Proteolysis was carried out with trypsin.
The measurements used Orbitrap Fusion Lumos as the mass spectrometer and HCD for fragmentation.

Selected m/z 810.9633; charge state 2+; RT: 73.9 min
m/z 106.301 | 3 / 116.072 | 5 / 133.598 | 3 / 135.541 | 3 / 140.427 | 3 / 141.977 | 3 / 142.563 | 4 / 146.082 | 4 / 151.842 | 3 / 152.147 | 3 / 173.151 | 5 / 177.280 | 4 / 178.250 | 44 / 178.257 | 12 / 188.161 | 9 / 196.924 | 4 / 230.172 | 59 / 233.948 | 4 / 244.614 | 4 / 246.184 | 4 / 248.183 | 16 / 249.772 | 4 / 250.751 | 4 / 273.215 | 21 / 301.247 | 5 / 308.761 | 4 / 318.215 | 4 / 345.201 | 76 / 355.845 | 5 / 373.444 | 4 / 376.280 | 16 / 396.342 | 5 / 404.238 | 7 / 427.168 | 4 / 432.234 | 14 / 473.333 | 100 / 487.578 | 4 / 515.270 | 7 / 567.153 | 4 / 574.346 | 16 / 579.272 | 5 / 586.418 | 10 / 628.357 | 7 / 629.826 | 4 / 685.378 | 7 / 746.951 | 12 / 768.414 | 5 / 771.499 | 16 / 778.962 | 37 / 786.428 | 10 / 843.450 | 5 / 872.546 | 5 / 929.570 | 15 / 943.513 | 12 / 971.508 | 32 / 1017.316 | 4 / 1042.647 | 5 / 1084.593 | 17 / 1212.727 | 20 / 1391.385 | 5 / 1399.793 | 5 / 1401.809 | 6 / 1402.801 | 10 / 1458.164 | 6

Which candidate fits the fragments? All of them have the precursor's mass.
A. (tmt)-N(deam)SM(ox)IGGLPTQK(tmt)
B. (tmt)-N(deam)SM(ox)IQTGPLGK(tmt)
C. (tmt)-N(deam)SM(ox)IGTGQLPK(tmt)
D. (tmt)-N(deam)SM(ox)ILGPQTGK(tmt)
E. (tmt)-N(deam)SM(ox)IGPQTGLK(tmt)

Chosen: C ((tmt)-N(deam)SM(ox)IGTGQLPK(tmt)).

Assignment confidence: near certain, 99%
Ion assignments: 230.172 -> tag ion | 345.201 -> b1 | 376.280 -> y1 | 404.238 -> a2 | 432.234 -> b2 | 473.333 -> y2 | 515.270 -> b3-CH4SO | 579.272 -> b3 | 586.418 -> y3 | 628.357 -> b4-CH4SO | 685.378 -> b5-CH4SO | 771.499 -> y5 | 778.962 -> precursor-CH4SO++ | 786.428 -> b6-CH4SO | 843.450 -> b7-CH4SO | 872.546 -> y6 | 929.570 -> y7 | 971.508 -> b8-CH4SO | 1042.647 -> y8 | 1084.593 -> b9-CH4SO | 1212.727 -> y10-CH4SO